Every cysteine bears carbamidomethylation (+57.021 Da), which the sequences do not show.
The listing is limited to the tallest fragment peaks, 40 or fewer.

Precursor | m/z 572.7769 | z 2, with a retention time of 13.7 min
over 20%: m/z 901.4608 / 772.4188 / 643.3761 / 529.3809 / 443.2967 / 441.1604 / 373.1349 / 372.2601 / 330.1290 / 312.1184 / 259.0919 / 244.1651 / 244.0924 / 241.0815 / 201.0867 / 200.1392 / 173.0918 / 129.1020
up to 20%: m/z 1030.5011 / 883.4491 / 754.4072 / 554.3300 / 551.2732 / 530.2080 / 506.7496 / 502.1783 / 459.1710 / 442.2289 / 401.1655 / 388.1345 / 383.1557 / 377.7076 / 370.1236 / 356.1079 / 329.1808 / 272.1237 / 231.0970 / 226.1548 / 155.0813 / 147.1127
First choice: (carb)-AEEEAEAKPK
Match confidence: 0.99
Modified residues: carbamylation on the N-terminus | Intensity explained: 89% | Backbone bonds with an ion: 8 of 9 | Protein: Probable ATP-dependent RNA helicase DDX23 (DDX23, Q9BUQ8) | Location: 153-162 | Taxon: Homo sapiens | Observed mass: 1143.539 Da | Order taken from the database: A5-E6
Ions assigned: y1-H2O at 129.1020 | y1 at 147.1127 | int. EA-CO at 173.0918 | int. AK at 200.1392 | int. EA at 201.0867 | y2-H2O at 226.1548 | int. EE-CO at 231.0970 | int. EE-H2O at 241.0815 | b2 at 244.0924 | y2 at 244.1651 | int. EE at 259.0919 | int. AEA at 272.1237 | int. EEA-H2O at 312.1184 | int. EAK at 329.1808 | int. EEA at 330.1290 | int. EEE-H2O at 370.1236 | y3 at 372.2601 | b3 at 373.1349 | y7-H2O++ at 377.7076 | int. EEE at 388.1345 | int. EAEA at 401.1655 | y8-H2O++ at 442.2289 | y4 at 443.2967 | int. EEEA at 459.1710 | b4 at 502.1783 | y9-H2O++ at 506.7496 | y5-H2O at 554.3300 | y6 at 643.3761 | y7-H2O at 754.4072 | y7 at 772.4188 | y8-H2O at 883.4491 | y8 at 901.4608 | y9 at 1030.5011

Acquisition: organism=Homo sapiens. Peptides were produced with trypsin as the protease. Fragmentation technique: HCD.